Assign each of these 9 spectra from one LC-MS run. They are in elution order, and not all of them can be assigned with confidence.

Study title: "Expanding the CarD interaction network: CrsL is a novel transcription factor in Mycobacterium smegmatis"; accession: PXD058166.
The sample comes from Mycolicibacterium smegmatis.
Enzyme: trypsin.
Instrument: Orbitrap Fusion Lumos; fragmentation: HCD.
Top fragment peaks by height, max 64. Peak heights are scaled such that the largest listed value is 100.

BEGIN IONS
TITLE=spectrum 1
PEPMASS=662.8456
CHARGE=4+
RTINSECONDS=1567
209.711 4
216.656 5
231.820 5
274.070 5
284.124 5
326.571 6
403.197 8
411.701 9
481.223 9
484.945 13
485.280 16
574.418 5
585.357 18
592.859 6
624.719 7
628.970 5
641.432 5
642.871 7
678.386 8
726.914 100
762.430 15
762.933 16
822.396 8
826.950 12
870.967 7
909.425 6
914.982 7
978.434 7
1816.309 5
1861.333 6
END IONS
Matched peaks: internal PAD = 284.12 | y14+++ = 484.95 | y14+++ iso1 = 485.28 | y11++ = 585.36 | y12++ = 642.87 | y13++ = 678.39 | y14++ = 726.91 | y15++ = 762.43 | y15++ iso1 = 762.93 | b9 = 822.40 | y16++ = 826.95 | b10 = 909.43
First choice: TPEAPPASASSEAPADLGAPAKTSLRR (90%)
Mods: none | Matched intensity: 67%

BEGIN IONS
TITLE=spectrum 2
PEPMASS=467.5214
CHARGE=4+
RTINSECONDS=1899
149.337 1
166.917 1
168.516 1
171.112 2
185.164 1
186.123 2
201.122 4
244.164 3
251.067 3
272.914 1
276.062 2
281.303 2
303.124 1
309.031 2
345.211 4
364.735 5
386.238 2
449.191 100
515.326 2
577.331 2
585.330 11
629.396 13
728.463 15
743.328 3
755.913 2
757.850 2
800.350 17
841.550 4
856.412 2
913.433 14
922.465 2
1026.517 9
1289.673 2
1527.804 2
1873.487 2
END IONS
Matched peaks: b2 = 171.11 | y2 = 244.16 | y3 = 345.21 | y7++ = 364.74 | internal GKVT = 386.24 | y17+++ = 585.33 | y6 = 629.40 | y7 = 728.46 | y8 = 841.55 | b9 = 913.43 | b10 = 1026.52
First choice: IGAEVRDGDILVGKVTPK (90%)
Mods: none | Matched intensity: 34%

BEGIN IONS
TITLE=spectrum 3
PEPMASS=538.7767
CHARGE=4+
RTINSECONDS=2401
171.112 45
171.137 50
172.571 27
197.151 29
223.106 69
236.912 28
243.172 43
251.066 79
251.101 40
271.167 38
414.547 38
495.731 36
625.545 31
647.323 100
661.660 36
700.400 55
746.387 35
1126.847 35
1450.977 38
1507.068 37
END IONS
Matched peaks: b2 = 171.11 | y8++ = 495.73 | y5 = 647.32 | y6 = 746.39
First choice: AVSYLQKMGLADEVATYHR (60%); alternatively something else (40%)

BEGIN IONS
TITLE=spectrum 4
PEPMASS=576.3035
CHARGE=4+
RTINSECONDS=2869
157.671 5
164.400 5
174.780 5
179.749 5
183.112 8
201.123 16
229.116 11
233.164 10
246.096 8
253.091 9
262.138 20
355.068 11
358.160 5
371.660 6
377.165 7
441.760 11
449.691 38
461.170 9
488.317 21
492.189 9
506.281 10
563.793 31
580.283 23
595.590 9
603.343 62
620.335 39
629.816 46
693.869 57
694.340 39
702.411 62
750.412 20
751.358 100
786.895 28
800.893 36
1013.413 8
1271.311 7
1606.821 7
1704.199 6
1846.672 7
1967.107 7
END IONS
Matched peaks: internal VE-CO = 201.12 | internal VE = 229.12 | y4 = 488.32 | b11++ = 580.28 | y5 = 603.34 | b12++ = 629.82 | b13++ = 694.34 | y6 = 702.41 | b14++ = 751.36 | b15++ = 800.89
First choice: MGTDRRQATAAVENVVDTIVR (90%)
Mods: none | Matched intensity: 50%

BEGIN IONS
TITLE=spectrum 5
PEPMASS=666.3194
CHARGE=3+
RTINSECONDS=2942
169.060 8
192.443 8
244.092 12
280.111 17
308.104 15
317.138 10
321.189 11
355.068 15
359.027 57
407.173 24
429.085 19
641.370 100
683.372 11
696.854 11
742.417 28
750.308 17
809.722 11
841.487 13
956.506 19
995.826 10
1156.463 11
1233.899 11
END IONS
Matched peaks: internal QD = 244.09 | a2 = 280.11 | b2 = 308.10 | y5++ = 321.19 | b3 = 407.17 | y5 = 641.37 | y6 = 742.42 | b6 = 750.31 | y7 = 841.49 | y8 = 956.51 | b9 = 1156.46
First choice: C(cam)FVVDEYQDVTPLQQR (90%)
Mods: carbamidomethylation on C1 | Matched intensity: 61%

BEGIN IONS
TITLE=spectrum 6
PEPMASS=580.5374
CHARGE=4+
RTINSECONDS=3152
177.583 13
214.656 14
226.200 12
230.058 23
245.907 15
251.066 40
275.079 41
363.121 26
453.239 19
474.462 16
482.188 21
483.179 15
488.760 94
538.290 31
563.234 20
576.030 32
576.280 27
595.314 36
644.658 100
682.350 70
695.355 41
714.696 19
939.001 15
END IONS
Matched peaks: b2 = 275.08 | y8++ = 453.24 | y9++ = 488.76 | y10++ = 538.29 | prec-H2O++++ = 576.03 | prec-NH3++++ = 576.28 | y11++ = 595.31 | y17+++ = 644.66 | y18+++ = 682.35 | y13++ = 695.36
First choice: C(cam)NIWREAAENVAESLTRGSR (90%)
Mods: carbamidomethylation on C1 | Matched intensity: 66%

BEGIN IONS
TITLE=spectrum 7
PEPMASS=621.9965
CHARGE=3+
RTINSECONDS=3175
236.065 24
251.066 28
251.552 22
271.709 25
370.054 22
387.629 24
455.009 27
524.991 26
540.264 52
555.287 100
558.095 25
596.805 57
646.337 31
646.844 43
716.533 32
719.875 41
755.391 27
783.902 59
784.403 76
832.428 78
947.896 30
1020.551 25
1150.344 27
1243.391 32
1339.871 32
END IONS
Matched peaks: y9++ = 540.26 | b6-H2O = 555.29 | y10++ = 596.81 | y11++ = 646.34 | y11++ iso1 = 646.84 | y12++ = 719.88 | y13++ = 755.39 | y14++ = 783.90 | y14++ iso1 = 784.40 | y15++ = 832.43
First choice: LSPGAFVLLDDYANRGR (90%)
Mods: none | Matched intensity: 58%

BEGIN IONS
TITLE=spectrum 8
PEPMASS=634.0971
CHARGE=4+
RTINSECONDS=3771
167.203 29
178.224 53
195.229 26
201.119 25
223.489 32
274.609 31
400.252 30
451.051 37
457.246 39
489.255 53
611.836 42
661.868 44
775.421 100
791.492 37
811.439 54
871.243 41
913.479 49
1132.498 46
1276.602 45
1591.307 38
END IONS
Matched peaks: y8++ = 457.25 | y4 = 489.26 | b12++ = 611.84 | b15++ = 775.42 | y8 = 913.48
First choice: QARRDASGPLAVVLDAPDVLWAGR (60%); alternatively something else (40%)

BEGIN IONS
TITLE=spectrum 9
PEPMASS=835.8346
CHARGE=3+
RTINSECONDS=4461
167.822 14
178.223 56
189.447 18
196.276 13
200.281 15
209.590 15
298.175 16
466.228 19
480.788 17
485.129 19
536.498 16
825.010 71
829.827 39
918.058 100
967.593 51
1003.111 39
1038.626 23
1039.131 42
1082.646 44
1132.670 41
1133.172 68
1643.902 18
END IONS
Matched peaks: y16++ = 825.01 | prec-H2O+++ = 829.83 | y18++ = 918.06 | y19++ = 967.59 | y20++ = 1003.11 | y23++ = 1132.67 | y23++ iso1 = 1133.17
First choice: QLTSAAVSVPGVLLTQIAAVRALAR (90%)
Mods: none | Matched intensity: 54%